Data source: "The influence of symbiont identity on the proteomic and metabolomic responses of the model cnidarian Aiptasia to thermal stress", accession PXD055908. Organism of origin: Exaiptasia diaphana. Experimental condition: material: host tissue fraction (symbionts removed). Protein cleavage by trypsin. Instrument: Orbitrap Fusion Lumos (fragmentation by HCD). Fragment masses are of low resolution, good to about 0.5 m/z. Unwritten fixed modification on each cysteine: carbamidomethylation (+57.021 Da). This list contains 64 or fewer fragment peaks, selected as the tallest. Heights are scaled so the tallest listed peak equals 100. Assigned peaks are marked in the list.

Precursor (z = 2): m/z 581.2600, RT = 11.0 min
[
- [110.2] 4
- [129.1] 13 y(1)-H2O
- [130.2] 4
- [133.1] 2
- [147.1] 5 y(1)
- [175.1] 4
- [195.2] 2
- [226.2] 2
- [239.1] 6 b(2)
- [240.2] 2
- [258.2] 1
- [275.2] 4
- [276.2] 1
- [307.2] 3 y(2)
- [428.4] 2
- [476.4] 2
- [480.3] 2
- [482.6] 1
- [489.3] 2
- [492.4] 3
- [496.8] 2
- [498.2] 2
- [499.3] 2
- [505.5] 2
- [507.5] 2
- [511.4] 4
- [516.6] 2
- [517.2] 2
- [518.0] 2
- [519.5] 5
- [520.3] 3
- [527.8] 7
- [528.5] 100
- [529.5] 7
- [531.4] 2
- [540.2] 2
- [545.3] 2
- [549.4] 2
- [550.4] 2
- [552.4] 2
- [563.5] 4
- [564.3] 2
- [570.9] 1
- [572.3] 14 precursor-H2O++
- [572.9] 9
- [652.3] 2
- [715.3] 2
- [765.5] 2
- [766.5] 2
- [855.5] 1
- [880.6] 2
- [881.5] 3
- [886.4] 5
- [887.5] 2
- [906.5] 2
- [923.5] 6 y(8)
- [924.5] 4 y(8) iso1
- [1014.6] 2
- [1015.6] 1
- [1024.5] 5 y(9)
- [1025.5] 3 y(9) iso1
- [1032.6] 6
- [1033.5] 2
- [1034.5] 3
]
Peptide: HTSALCNACK (very high)
Modified residues: only the fixed ones; Chemical formula: C45H76N16O16S2; Monoisotopic mass: 1160.5067 Da; Precursor error: -1.0 ppm; Matched intensity: 19%; Backbone bonds with an ion: 4 of 9; From protein: Talin (A0A913YQ65); Measured neutral mass: 1160.505 Da; Order taken from the database: S3-A8